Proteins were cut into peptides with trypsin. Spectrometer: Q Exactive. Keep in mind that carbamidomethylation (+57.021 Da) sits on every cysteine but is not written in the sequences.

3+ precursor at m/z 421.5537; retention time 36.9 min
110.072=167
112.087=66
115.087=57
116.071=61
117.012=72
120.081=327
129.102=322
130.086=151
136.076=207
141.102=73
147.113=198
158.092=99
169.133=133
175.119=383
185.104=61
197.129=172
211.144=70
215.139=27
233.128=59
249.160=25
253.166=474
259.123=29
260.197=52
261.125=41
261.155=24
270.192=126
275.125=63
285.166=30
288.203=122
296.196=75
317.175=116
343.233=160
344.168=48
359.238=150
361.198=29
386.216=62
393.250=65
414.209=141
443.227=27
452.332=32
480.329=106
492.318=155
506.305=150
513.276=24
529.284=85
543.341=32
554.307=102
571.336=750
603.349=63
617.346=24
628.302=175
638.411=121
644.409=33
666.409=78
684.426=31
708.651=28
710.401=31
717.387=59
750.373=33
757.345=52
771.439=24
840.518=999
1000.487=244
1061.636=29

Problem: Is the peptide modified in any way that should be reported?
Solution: No reportable modification.

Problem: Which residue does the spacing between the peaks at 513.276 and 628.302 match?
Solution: The difference is 115.026, which corresponds to aspartate (D), residue mass 115.027.

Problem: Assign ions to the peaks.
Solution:
y1 175.119
y2 288.203
y3 359.238
y4 506.305
y6 750.373
b2 285.166
b3 414.209
b4 513.276
b5 628.302
b6 757.345
y1-NH3 158.092
y2-H2O 270.192
a3 386.216
imm(R-NH3) 112.087
imm(F) 120.081

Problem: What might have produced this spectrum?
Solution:
1. RQEVDEFALR (very strong, 99%)

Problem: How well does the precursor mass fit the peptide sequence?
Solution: The calculated value is m/z 421.5544, and the resulting error is -1.8 ppm.

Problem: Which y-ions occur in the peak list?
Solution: y1, y2, y3, y4 and y6.